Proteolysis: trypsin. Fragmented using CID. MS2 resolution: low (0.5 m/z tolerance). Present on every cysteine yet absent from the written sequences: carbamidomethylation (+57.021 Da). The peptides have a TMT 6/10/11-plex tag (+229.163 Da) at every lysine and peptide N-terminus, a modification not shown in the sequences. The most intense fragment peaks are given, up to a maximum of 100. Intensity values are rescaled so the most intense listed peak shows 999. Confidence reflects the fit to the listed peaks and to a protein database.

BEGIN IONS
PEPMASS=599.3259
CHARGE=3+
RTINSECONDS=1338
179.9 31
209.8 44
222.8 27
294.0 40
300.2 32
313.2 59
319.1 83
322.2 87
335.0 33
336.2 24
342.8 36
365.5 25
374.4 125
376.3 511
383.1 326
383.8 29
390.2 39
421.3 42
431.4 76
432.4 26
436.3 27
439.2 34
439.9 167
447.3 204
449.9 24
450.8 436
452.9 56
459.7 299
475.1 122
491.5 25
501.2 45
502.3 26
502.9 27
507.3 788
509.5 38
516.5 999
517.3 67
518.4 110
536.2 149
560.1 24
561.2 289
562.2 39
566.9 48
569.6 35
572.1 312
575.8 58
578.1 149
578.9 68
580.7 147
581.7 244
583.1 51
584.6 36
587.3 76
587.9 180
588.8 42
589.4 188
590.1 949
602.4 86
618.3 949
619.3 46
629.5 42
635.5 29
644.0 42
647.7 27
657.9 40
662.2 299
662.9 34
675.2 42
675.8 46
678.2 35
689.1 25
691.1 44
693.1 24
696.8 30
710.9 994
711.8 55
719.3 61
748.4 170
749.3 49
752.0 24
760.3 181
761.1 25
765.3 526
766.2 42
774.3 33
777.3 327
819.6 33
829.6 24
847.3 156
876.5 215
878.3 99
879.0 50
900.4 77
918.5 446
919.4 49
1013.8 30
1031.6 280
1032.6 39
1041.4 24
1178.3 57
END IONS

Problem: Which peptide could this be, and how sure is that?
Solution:
- GDLSSASAIM[+15.9949]GNAK (prob. 0.99)

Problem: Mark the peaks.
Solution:
  376.3 y1
  383.1 y5²⁺
  439.9 y6²⁺
  447.3 y2
  450.8 b8-H2O²⁺
  459.7 b8²⁺
  475.1 y7²⁺
  507.3 b9-H2O²⁺
  516.5 b9²⁺
  561.2 y3
  562.2 y3 isotope
  580.7 b10-H2O²⁺
  590.1 b10²⁺
  602.4 b4
  618.3 y4
  619.3 y4 isotope
  710.9 b13²⁺
  748.4 y5-NH3
  749.3 y5-NH3 isotope
  760.3 b6
  761.1 b6 isotope
  765.3 y5
  766.2 y5 isotope
  847.3 b7
  878.3 y6
  918.5 b8
  919.4 b8 isotope
  1031.6 b9
  1032.6 b9 isotope

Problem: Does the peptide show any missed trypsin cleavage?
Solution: It has none.

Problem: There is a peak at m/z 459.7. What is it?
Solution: That peak, m/z 459.7, is b8²⁺: the first 8 residues (GDLSSASA), charge 2+.

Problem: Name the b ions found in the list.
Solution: b4, b6, b7, b8, b9, b10 and b13.

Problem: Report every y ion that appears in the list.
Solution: y1, y2, y3, y4, y5, y6 and y7.